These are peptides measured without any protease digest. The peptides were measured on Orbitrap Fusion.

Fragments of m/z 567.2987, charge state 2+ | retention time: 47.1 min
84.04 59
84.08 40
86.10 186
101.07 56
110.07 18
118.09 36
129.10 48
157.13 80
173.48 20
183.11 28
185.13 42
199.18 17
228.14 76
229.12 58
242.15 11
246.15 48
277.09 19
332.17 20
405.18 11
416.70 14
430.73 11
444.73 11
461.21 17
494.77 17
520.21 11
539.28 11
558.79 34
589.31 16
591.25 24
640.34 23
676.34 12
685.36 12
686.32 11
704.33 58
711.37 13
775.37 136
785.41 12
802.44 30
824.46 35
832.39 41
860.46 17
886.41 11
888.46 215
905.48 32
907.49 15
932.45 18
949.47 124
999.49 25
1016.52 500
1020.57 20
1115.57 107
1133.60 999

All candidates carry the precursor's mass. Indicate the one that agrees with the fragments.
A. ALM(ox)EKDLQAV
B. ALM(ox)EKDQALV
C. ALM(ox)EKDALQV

Answer: C

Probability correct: 0.99
Explained peaks: 1133.60 = p; 1016.52 = b9; 888.46 = b8; 86.10 = imm(L/I); 775.37 = b7; 949.47 = y8; 157.13 = a2; 228.14 = y2-H2O; 84.04 = imm(E-H2O); 704.33 = b6; 229.12 = y2-NH3; 101.07 = imm(Q); 246.15 = y2; 185.13 = b2; 84.08 = imm(K-NH3); 118.09 = y1; 824.46 = b8-CH4SO; 558.79 = p-NH3++; 802.44 = y7; 999.49 = b9-NH3; 640.34 = b6-CH4SO; 332.17 = b3; 277.09 = int(M(ox)E); 932.45 = y8-NH3; 860.46 = a8; 461.21 = b4; 589.31 = b5; 711.37 = b7-CH4SO; 785.41 = y7-NH3; 676.34 = a6; 444.73 = b8++; 686.32 = b6-H2O; 242.15 = int(LQ); 405.18 = int(M(ox)EK); 520.21 = int(M(ox)EKD)